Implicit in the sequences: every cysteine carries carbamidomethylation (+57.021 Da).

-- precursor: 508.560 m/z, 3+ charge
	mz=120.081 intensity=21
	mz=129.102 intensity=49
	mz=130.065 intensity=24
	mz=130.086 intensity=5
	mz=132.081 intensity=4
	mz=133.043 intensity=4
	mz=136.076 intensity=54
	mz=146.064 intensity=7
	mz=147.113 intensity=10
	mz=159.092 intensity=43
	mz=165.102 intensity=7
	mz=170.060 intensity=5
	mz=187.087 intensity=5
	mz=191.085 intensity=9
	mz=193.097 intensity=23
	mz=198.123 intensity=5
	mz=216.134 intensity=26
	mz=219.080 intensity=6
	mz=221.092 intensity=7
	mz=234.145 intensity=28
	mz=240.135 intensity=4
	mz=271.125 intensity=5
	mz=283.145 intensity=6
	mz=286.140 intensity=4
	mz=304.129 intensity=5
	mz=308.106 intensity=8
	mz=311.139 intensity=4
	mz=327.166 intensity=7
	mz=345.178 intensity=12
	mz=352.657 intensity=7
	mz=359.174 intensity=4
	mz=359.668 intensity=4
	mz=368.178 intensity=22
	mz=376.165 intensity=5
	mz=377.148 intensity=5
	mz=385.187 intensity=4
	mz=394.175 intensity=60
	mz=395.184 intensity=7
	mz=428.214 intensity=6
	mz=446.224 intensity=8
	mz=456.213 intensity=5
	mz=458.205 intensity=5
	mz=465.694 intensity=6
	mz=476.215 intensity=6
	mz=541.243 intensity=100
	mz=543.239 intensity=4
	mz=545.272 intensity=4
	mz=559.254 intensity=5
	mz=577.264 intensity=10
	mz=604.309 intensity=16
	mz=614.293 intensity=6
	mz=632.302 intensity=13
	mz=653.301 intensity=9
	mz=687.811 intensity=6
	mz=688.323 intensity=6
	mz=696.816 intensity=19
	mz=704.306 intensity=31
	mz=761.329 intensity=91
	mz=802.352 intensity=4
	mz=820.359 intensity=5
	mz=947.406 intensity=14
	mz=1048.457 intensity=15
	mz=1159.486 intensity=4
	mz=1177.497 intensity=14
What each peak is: 120.08 imm. F | 129.10 y1-18 | 130.09 y1-17 | 133.04 imm. C(cam) | 136.08 imm. Y | 147.11 y1 | 159.09 imm. W | 191.09 a2 | 193.10 internal GY-28 | 216.13 y2-18 | 219.08 b2 | 221.09 internal GY | 234.15 y2 | 271.13 y4^2 | 283.15 internal YF-28 | 308.11 internal FC | 311.14 internal YF | 327.17 internal SKE-18 | 345.18 internal SKE | 352.66 y5^2 | 376.17 y3-18 | 377.15 y3-17 | 394.18 y3 | 446.22 internal SKET | 458.21 b4-18 | 465.69 y7-17^2 | 476.22 b4 | 541.24 y4 | 545.27 internal KETW | 559.25 b5-18 | 577.26 b5 | 653.30 y10^2 | 687.81 y11-18^2 | 696.82 y11^2 | 704.31 y5 | 761.33 y6 | 802.35 b7-18 | 820.36 b7 | 947.41 y7 | 1048.46 y8 | 1159.49 y9-18 | 1177.50 y9
Top hit: MSKETWGYFCSK
Posterior probability: 99%
Modifications: only the fixed ones; Calculated mass: 1522.6585 Da; Share of listed intensity explained: 82%; Cleavages seen: 11 of 11

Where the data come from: Recorded for this sample: run type: standard. Dissociation method: HCD. These are synthetic peptides, not a digest.